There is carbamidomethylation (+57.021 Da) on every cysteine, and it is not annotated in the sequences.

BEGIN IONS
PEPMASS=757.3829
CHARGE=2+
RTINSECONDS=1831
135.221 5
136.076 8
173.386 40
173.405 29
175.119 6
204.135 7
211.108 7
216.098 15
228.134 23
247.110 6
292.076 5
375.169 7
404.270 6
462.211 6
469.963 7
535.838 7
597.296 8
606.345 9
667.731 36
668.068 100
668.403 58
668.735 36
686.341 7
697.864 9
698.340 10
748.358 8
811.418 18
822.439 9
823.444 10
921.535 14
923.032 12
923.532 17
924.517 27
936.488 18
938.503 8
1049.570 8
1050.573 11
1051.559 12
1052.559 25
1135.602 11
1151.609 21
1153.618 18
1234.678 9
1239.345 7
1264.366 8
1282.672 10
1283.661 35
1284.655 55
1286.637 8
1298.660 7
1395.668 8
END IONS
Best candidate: SQVM(+15.99)QILTTYEGK, probability 0.99
Modifications: oxidation on M4; Precursor mass error: +1.2 ppm; Share of listed intensity explained: 18%; Protein: ATP-dependent Clp protease ATP-binding subunit ClpC1 (clpC1, A0A0D8FUM5); Residues: 149-161; Taxon: Ferrimicrobium acidiphilum
Peak labels:
* 204.135 = y2
* 597.296 = y5
* 698.340 = y6
* 811.418 = y7
* 924.517 = y8
* 1052.559 = y9
* 1298.660 = y11
* 216.098 = b2
* 462.211 = b4
* 1135.602 = y10-CH4SO
* 1234.678 = y11-CH4SO
* 136.076 = immonium Y

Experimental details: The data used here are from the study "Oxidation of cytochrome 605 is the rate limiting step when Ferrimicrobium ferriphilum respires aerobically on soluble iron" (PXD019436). The sample originates from Ferrimicrobium acidiphilum DSM 19497. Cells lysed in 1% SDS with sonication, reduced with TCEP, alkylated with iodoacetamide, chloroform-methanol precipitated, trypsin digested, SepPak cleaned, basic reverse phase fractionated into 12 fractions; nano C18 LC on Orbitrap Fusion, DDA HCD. Sample conditions: run type: fraction series; strain: DSM 19497; material: cells; fraction: basic reverse phase fraction 11. Proteolysis was carried out with trypsin. Recorded with HCD fragmentation (instrument: Orbitrap Fusion).